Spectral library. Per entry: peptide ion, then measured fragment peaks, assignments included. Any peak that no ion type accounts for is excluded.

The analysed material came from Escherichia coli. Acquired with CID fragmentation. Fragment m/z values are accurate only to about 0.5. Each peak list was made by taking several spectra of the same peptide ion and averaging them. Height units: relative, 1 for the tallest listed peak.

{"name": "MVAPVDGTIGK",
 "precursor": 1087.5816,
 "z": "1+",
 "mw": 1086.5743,
 "mz_values": [457.30,458.30,475.30,476.30,590.30,591.30,753.30,768.40,769.30,786.30,787.40,857.40,858.40,866.30,867.30,884.30,885.30,1069.40],
 "intensity_values": [0.15,0.02,0.54,0.07,0.17,0.02,0.16,0.22,0.04,1.00,0.20,0.42,0.11,0.27,0.07,0.12,0.04,0.69],
 "annotation": ["y5-H2O","y5-H2O isotope","y5","y5 isotope","y6","y6 isotope","b8-H2O","y8-H2O","y8-H2O isotope","y8","y8 isotope","y9","y9 isotope","b9-H2O","b9-H2O isotope","b9","b9 isotope","precursor-H2O"]}
Estimated confidence: 99%